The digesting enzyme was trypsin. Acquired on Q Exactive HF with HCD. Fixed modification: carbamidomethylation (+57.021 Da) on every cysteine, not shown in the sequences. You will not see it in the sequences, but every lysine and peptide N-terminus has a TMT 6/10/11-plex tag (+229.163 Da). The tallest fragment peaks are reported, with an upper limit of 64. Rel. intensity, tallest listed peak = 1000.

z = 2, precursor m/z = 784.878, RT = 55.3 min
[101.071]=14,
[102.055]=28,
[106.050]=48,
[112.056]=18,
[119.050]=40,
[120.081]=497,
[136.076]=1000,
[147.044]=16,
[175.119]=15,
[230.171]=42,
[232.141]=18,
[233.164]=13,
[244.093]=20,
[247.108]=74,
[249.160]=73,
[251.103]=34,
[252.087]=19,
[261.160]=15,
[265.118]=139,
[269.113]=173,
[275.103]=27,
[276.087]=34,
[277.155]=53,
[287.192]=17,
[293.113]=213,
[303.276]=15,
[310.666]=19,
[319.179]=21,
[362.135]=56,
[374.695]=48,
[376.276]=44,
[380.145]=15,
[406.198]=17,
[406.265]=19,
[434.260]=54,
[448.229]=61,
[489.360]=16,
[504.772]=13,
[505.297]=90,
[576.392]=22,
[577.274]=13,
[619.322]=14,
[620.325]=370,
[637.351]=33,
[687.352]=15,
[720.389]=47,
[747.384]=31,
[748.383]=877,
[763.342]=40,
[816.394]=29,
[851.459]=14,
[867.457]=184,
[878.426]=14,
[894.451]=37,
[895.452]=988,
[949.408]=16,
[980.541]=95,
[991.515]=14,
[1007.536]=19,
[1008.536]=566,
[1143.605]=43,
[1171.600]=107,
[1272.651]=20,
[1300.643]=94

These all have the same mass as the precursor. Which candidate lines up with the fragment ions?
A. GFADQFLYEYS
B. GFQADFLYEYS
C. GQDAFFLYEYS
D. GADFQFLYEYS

The answer is A, GFADQFLYEYS. How many b and y ions does each candidate match? 11 for A, 9 for B, 8 for C and 9 for D.

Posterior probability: 0.99
Matched peaks:
106.050 y1
269.113 y2
287.192 b1
434.260 b2
505.297 b3
620.325 b4
748.383 b5
895.452 b6
1008.536 b7
1171.600 b8
1300.643 b9
251.103 y2-H2O
380.145 y3-H2O
878.426 b6-NH3
991.515 b7-NH3
406.265 a2
720.389 a5
867.457 a6
980.541 a7
1143.605 a8
1272.651 a9
233.164 int FL-CO
244.093 int DQ
249.160 int LY-CO
261.160 int FL
265.118 int YE-CO
275.103 int YE-H2O
277.155 int LY
293.113 int YE
406.198 int LYE
101.071 imm. Q
102.055 imm. E
120.081 imm. F
136.076 imm. Y
230.171 cleaved tag